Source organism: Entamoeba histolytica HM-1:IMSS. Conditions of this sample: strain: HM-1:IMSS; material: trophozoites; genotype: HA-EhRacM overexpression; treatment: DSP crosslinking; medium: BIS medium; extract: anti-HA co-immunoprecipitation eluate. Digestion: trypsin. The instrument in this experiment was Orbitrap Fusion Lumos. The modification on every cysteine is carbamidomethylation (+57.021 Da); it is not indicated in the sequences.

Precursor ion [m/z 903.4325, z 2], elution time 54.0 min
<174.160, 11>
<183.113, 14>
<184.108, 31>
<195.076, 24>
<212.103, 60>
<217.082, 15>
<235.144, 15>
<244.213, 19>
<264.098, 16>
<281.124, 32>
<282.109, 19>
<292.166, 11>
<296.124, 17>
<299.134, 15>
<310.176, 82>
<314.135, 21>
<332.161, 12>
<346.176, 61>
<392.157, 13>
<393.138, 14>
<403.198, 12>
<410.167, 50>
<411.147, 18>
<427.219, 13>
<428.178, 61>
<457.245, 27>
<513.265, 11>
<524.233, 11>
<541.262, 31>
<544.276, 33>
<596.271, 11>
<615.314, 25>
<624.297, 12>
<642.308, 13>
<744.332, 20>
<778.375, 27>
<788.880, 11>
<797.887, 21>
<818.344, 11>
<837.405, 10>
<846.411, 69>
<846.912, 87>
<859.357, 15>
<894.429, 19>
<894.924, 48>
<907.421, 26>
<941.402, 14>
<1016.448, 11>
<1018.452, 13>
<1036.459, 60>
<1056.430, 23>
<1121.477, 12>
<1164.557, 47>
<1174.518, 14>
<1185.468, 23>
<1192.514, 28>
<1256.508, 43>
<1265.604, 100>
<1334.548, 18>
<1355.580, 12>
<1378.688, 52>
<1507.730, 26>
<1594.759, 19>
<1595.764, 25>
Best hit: NPSEITKEEYASFYK
P(correct): 0.99
Elemental formula: C82H120N18O28; Theoretical neutral mass: 1804.8519 Da; Share of listed intensity explained: 75%; Bond coverage: 13 of 14; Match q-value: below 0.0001; Order taken from the database: Y14-K15
Ions assigned: 184.108 -> a(2), 195.076 -> b(2)-NH3, 212.103 -> b(2), 217.082 -> int SE, 281.124 -> b(3)-H2O, 282.109 -> b(3)-NH3, 292.166 -> y(2)-H2O, 296.124 -> int PSE-H2O, 299.134 -> b(3), 310.176 -> y(2), 314.135 -> int PSE, 410.167 -> b(4)-H2O, 411.147 -> b(4)-NH3, 427.219 -> int PSEI, 428.178 -> b(4), 457.245 -> y(3), 513.265 -> a(5), 524.233 -> b(5)-NH3, 541.262 -> b(5), 544.276 -> y(4), 615.314 -> y(5), 624.297 -> b(6)-H2O, 642.308 -> b(6), 778.375 -> y(6), 788.880 -> y(13)-H2O²⁺, 797.887 -> y(13)²⁺, 837.405 -> y(14)-H2O²⁺, 846.411 -> y(14)²⁺, 846.912 -> y(14)²⁺+i, 894.429 -> precursor-H2O²⁺, 894.924 -> precursor-NH3²⁺, 907.421 -> y(7), 1018.452 -> y(8)-H2O, 1036.459 -> y(8), 1164.557 -> y(9), 1174.518 -> b(10)-NH3, 1265.604 -> y(10), 1378.688 -> y(11), 1507.730 -> y(12), 1594.759 -> y(13), 1595.764 -> y(13)+i